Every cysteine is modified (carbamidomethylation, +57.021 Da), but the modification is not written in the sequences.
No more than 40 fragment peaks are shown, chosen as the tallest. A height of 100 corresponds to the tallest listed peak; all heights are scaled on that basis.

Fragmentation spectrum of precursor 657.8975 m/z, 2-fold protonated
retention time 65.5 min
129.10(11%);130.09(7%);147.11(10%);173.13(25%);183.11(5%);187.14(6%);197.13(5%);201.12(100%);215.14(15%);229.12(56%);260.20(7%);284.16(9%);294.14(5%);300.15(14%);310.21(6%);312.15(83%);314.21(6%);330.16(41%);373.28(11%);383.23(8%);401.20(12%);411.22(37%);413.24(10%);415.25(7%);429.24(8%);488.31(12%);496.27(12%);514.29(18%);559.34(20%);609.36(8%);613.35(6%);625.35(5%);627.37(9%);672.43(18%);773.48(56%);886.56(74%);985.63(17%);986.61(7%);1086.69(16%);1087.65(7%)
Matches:
* DLTVITIADLIK, probability 0.99
Intensity explained: 82% | Backbone bonds with an ion: 10 of 11 | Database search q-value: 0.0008 | Protein match: Riboflavin biosynthesis protein RibBA (ribB, E6MEE4) | Species: Pseudoramibacter alactolyticus | Measured neutral mass: 1313.780 Da | Order not fixed by the main ion series: D1-L2
Labelled peaks:
| m/z | ion |
|---|---|
| 129.10 | y_1-H2O |
| 130.09 | y_1-NH3 |
| 147.11 | y_1 |
| 187.14 | LT-CO internal |
| 197.13 | LT-H2O internal |
| 201.12 | a_2 |
| 215.14 | LT internal |
| 229.12 | b_2 |
| 260.20 | y_2 |
| 300.15 | IAD internal |
| 312.15 | b_3-H2O |
| 314.21 | LTV internal |
| 330.16 | b_3 |
| 373.28 | y_3 |
| 401.20 | TIAD internal |
| 411.22 | b_4-H2O |
| 413.24 | IADL internal |
| 415.25 | TVIT internal |
| 429.24 | b_4 |
| 488.31 | y_4 |
| 559.34 | y_5 |
| 625.35 | b_6-H2O |
| 672.43 | y_6 |
| 773.48 | y_7 |
| 886.56 | y_8 |
| 985.63 | y_9 |

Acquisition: The study's record names Anaerostipes caccae and Pseudoramibacter alactolyticus. Proteomics of the chain-elongating bacteria Pseudoramibacter alactolyticus and Anaerostipes caccae grown on lactate with added acetate. For P. alactolyticus, the effect of leaving out acetate on the soluble proteome was also tested by comparing cultures grown on lactate with and without acetate. Conditions of this sample: material: cells; time: mid-exponential phase. Enzyme used for proteolysis: trypsin. MS instrument: Q Exactive | fragmentation: HCD.